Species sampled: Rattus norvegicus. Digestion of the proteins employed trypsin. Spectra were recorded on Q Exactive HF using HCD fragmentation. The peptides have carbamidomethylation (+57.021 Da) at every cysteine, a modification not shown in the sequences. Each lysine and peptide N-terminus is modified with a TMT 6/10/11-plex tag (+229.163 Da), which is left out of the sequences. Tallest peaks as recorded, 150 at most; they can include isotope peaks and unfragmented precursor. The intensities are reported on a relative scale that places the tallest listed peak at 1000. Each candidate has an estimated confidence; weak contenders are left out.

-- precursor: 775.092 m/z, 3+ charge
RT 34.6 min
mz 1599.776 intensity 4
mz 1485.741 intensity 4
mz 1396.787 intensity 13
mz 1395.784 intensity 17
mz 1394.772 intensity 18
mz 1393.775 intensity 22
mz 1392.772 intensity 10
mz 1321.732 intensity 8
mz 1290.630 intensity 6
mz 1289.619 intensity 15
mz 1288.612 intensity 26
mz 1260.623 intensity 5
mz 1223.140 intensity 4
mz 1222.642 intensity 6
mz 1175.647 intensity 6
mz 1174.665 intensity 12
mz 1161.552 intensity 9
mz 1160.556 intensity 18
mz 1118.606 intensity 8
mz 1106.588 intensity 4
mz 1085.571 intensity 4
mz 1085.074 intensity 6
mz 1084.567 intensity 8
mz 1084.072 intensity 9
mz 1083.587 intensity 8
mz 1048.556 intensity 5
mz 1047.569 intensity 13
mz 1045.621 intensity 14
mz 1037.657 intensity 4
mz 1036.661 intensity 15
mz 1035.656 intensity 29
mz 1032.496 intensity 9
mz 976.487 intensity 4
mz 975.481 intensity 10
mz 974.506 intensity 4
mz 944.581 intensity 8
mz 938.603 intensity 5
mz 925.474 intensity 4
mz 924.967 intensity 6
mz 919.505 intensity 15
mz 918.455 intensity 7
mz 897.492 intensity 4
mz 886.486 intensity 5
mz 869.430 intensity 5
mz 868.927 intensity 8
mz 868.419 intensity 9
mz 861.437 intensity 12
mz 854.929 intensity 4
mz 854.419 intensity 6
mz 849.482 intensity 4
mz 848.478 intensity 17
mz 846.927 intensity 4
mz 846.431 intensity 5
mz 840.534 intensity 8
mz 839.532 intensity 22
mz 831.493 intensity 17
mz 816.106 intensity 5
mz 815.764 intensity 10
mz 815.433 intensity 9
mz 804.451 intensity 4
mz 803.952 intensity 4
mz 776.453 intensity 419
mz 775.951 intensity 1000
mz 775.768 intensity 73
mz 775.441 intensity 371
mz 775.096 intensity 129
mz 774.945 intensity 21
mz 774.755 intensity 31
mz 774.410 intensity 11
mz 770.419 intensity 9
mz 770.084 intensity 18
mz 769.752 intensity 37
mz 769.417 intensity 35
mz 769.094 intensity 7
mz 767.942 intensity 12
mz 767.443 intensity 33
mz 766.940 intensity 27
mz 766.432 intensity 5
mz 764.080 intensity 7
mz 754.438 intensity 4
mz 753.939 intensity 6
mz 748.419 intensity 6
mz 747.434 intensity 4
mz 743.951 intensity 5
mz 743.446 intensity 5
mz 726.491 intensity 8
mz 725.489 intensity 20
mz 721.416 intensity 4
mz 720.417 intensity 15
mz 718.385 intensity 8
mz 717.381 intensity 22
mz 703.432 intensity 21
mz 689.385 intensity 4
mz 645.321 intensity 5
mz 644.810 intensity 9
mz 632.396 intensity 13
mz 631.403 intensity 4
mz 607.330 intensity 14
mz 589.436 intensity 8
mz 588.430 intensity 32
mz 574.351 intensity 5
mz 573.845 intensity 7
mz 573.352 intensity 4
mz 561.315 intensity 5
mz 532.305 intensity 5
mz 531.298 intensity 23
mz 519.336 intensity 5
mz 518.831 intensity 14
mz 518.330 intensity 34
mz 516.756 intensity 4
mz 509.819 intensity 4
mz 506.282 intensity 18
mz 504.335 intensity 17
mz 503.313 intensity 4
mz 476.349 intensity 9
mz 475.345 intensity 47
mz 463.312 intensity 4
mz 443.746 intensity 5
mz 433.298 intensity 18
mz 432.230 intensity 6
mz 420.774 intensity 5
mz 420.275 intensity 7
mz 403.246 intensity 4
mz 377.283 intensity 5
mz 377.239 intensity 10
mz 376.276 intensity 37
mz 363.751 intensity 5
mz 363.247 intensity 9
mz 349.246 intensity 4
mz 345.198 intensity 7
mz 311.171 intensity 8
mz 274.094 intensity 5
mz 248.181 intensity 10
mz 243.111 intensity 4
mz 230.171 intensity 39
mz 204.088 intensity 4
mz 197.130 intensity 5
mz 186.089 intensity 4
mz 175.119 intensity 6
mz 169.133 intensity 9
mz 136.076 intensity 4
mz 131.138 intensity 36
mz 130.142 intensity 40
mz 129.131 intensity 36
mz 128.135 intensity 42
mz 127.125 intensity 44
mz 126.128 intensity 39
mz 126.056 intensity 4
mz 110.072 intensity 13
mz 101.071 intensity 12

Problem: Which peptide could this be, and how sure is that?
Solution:
1. DSVWGSGGGQQPVNHLVK (prob. 0.99)

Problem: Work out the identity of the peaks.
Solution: 101.071 imm(Q), 110.072 imm(H), 126.128 tag reporter, 127.125 tag reporter, 128.135 tag reporter, 129.131 tag reporter, 130.142 tag reporter, 131.138 tag reporter, 169.133 int(PV-CO), 186.089 int(GQ), 197.130 int(PV), 230.171 whole tag, 243.111 int(GGQ), 311.171 int(PVN), 345.198 b1, 363.247 y4^2+, 363.751 y4^2+ 13C, 376.276 y1, 377.283 y1 13C, 420.275 y5^2+, 420.774 y5^2+ 13C, 432.230 b2, 475.345 y2, 476.349 y2 13C, 509.819 y7-NH3^2+, 518.330 y7^2+, 518.831 y7^2+ 13C, 519.336 y7^2+ 13C2, 531.298 b3, 532.305 b3 13C, 561.315 int(PVNHL), 573.845 y8-NH3^2+, 574.351 y8-NH3^2+ 13C, 588.430 y3, 589.436 y3 13C, 689.385 a4, 717.381 b4, 718.385 b4 13C, 725.489 y4, 726.491 y4 13C, 766.432 y13-H2O^2+, 769.094 parent-H2O^3+, 769.417 parent-NH3^3+, 769.752 parent-NH3^3+ 13C, 770.084 parent-NH3^3+ 13C2, 770.419 parent-NH3^3+ 13C3, 775.096 parent^3+, 803.952 y14^2+, 804.451 y14^2+ 13C, 839.532 y5, 840.534 y5 13C, 861.437 b6, 868.419 b15^2+, 868.927 b15^2+ 13C, 869.430 b15^2+ 13C2, 918.455 b7, 924.967 b16^2+, 925.474 b16^2+ 13C, 938.603 y6, 974.506 b17^2+, 975.481 b8, 976.487 b8 13C, 1032.496 b9, 1035.656 y7, 1036.661 y7 13C, 1037.657 y7 13C2, 1160.556 b10, 1161.552 b10 13C, 1260.623 a11, 1288.612 b11, 1289.619 b11 13C, 1290.630 b11 13C2

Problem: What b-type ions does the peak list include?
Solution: b1, b2, b3, b4, b6, b7, b8, b9, b10, b11, b15, b16 and b17.

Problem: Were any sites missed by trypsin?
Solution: The peptide contains none.